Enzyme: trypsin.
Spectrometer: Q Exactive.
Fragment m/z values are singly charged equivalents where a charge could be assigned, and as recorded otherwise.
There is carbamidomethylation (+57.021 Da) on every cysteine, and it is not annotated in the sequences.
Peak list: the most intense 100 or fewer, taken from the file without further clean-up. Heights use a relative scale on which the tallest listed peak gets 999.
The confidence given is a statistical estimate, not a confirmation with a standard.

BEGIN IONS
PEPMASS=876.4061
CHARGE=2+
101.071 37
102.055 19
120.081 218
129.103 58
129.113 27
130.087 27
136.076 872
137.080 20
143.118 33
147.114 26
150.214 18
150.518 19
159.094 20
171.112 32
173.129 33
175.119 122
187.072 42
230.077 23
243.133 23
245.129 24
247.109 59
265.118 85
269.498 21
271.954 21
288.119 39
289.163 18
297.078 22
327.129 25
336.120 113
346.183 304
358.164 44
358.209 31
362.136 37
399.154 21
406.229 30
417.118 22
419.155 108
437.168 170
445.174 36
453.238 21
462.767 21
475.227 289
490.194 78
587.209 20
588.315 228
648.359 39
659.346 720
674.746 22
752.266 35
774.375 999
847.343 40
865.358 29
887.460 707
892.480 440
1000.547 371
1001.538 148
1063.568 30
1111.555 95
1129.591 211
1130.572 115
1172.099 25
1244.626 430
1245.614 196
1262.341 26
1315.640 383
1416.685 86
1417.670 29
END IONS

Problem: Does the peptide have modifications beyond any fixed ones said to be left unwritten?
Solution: The answer is no.

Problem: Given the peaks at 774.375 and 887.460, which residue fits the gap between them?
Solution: The gap equals 113.085 and corresponds to leucine or isoleucine (L/I), which has a residue mass of 113.084.

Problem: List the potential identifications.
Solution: GDYTADELIDAIEGNR
Certainty: 0.99

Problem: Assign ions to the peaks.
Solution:
102.055 → imm E
129.113 → imm R
136.076 → imm Y
137.080 → imm Y+i
175.119 → y1
187.072 → int(AD)
243.133 → int(EL)
247.109 → int(YT-H2O)
265.118 → int(YT)
288.119 → int(TAD)
289.163 → y2
336.120 → b3
346.183 → y3
358.164 → int(DEL)
419.155 → b4-H2O
437.168 → b4
475.227 → y4
490.194 → b5-H2O
588.315 → y5
659.346 → y6
752.266 → b7
774.375 → y7
847.343 → b8-H2O
865.358 → b8
887.460 → y8
1000.547 → y9
1129.591 → y10
1244.626 → y11
1315.640 → y12
1416.685 → y13